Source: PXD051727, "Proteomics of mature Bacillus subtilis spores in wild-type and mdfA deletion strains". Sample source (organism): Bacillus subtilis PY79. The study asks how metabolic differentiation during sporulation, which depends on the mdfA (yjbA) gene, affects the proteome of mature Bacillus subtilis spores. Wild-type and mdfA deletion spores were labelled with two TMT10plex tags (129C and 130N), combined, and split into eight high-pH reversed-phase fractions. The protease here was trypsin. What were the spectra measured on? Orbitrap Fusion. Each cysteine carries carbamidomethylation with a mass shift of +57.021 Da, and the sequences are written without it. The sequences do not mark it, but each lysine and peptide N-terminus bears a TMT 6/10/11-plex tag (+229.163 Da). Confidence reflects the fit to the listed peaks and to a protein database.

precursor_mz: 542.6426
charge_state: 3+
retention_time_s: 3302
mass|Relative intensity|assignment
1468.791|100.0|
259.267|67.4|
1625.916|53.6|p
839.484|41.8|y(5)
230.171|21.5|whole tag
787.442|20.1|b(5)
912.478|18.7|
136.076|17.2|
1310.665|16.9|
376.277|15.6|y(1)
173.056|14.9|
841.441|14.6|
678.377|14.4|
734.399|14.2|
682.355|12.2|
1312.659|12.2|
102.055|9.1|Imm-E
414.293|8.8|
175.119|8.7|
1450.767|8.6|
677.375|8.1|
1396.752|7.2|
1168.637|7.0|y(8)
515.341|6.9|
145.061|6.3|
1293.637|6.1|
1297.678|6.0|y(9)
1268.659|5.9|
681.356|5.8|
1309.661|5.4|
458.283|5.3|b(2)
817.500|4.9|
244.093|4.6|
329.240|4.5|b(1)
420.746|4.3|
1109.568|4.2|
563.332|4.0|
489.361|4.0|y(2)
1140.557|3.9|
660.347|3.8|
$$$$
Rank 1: VETLDAEQIK, carrying a sodium ion in place of a proton (+21.982 Da) at an undetermined site
Match confidence: 90%
Organism: Bacillus subtilis